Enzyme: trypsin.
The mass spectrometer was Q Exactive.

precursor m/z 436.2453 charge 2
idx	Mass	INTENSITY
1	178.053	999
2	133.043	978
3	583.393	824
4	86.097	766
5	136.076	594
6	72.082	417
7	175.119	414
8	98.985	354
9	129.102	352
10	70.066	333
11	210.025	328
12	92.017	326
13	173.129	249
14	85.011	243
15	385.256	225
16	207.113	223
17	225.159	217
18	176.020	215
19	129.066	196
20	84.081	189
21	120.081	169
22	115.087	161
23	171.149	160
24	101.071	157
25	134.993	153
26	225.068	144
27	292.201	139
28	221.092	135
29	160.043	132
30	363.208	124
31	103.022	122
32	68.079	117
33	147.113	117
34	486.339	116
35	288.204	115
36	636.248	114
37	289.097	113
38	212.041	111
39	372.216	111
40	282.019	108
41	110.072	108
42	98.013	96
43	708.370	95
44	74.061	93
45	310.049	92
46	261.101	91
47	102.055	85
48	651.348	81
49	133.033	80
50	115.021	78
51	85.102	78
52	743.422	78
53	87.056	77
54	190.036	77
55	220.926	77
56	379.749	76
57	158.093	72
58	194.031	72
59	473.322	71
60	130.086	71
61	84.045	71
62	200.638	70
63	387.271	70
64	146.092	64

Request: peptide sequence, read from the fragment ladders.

Neutral precursor mass: 870.476 Da, from m/z 436.2453 at charge 2+.

y ions in order from the C-terminus, measured from water plus a proton (19.018):
y1 175.119: +156.101 = R
y2 288.204: +113.085 = L/I
y3 387.271: +99.067 = V
y4 486.339: +99.068 = V
y5 583.393: +97.054 = P
y6 743.422: +160.029 = C(+57.02)
The last y ion falls 128.06 short of MH+, which corresponds to a gap (could be Q, or A + G, in either order)

b series from the N-terminal end, starting value H+ (1.007):
b 129.066: +128.059 = a gap (could be Q, or A + G, in either order)
b 289.097: +160.031 = C(+57.02)

Result: [128.059 Da]C[Carbamidomethyl]PVVLR, incomplete where a mass is shown. L stands for leucine or isoleucine, which have the same mass.

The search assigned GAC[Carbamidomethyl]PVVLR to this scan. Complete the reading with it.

Gap 128.059 -> GA (128.059)
The peptide's calculated mass is 870.475 Da.

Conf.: 99%
Marked peaks: {"70.07": "P immonium", "72.08": "V immonium", "86.10": "L/I immonium", "101.07": "a2", "129.07": "b2", "133.04": "C(cam) immonium", "158.09": "y1-NH3", "175.12": "y1", "261.10": "a3", "288.20": "y2", "289.10": "b3", "292.20": "y5(2+)", "372.22": "y6(2+)", "387.27": "y3", "486.34": "y4", "583.39": "y5", "743.42": "y6"}